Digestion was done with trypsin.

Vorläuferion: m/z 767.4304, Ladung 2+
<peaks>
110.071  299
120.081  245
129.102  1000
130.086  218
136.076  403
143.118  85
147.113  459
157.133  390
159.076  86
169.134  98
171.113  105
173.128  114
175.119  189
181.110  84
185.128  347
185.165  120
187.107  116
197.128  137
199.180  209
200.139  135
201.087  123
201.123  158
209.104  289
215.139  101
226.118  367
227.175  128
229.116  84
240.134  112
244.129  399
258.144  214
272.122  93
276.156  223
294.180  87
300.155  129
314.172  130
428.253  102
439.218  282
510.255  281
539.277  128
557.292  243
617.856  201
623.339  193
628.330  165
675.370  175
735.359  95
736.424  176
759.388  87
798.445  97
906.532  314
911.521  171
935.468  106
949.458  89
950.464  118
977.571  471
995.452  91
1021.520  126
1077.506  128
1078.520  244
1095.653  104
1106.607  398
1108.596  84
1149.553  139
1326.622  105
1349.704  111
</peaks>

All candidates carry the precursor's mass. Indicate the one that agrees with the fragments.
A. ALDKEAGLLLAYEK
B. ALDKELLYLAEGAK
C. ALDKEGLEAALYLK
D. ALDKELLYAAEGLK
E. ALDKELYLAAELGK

A, which is ALDKEAGLLLAYEK.

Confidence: 0.99
Fragment annotation:
147.113,y1+
276.156,y2+
439.218,y3+
510.255,y4+
623.339,y5+
736.424,y6+
906.532,y8+
977.571,y9+
1106.607,y10+
617.856,y11++
675.370,y12++
185.128,b2+
300.155,b3+
428.253,b4+
557.292,b5+
628.330,b6+
798.445,b8+
911.521,b9+
129.102,y1-H2O+
130.086,y1-NH3+
258.144,y2-H2O+
539.277,b5-H2O+
157.133,a2+
143.118,internal GL-CO
171.113,internal GL
199.180,internal LL-CO
201.087,internal EA
201.123,internal LD-CO
227.175,internal LL
229.116,internal LD
244.129,internal DK
136.076,imm. Y